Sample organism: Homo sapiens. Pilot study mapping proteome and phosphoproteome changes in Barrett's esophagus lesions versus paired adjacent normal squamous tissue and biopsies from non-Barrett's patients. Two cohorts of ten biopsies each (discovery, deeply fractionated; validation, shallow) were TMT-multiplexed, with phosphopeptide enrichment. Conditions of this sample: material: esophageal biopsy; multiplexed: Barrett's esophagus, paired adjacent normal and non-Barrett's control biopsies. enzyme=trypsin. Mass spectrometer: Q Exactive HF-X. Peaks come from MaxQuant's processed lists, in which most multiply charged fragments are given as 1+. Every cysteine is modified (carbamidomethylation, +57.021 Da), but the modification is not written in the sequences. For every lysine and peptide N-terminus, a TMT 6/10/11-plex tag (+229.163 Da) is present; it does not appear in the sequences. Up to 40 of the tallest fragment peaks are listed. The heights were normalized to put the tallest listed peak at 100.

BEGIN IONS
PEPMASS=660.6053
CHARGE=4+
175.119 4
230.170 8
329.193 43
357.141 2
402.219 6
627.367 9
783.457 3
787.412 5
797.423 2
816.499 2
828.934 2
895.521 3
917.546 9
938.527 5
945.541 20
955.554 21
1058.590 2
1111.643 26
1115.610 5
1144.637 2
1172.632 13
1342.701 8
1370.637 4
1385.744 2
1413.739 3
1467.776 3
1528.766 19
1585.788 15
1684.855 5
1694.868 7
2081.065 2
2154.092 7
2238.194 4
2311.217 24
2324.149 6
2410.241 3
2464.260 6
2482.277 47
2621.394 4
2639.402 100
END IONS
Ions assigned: 175.12 [y1 +R]; 329.19 [y3 +GP]; 955.55 [y7]; 1111.64 [y9 +GV]; 1467.78 [y13]; 1694.87 [y16 +P(ox)GG]; 2238.19 [y19 +KGE]; 402.22 [b2 +GD]; 816.50 [b4 +KG]; 945.54 [b5 +E]; 1058.59 [b6 +P(ox)]; 1115.61 [b7 +G]; 1172.63 [b8 +G]; 1342.70 [b10 +P(ox)G]; 1413.74 [b11 +A]; 1528.77 [b12 +D]; 1585.79 [b13 +G]; 1684.86 [b14 +V]; 2311.22 [b18]; 938.53 [y7-NH3]; 917.55 [a5]; 1144.64 [a8]; 1385.74 [a11]; 2639.40 [precursor]; 357.14 [int(GEP(ox)G)]; 627.37 [int(PGKD)]; 230.17 [intact tag]
Ranking:
* GDKGEP(ox)GGP(ox)GADGVPGKDGPR | 75%
* none of these | 25%
Precursor neutral mass: 2638.392 Da